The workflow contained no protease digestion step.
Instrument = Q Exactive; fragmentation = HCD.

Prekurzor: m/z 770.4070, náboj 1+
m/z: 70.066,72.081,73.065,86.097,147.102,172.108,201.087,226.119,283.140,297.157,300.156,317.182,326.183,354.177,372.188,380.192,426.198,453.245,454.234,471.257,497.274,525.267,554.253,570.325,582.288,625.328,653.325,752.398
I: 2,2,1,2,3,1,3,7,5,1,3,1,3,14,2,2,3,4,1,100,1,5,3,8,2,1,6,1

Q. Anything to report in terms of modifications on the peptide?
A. No reportable modification.

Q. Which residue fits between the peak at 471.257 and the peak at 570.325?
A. The spacing of 99.068 matches valine (V), whose residue mass is 99.068.

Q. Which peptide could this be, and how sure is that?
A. AEVPGAGAV
Probability correct: 99%

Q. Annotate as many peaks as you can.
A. 317.18 [y4], 471.26 [y6], 570.33 [y7], 201.09 [b2], 300.16 [b3], 454.23 [b5], 525.27 [b6], 582.29 [b7], 653.33 [b8], 497.27 [a6], 625.33 [a8], 752.40 [prec-H2O], 226.12 [internal PGA], 283.14 [internal PGAG], 354.18 [internal PGAGA], 70.07 [P immonium], 72.08 [V immonium]

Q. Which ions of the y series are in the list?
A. y4, y6 and y7.

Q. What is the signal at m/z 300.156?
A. Assignment for m/z 300.156: b3, i.e. the first 3 residues (AEV), charge 1+.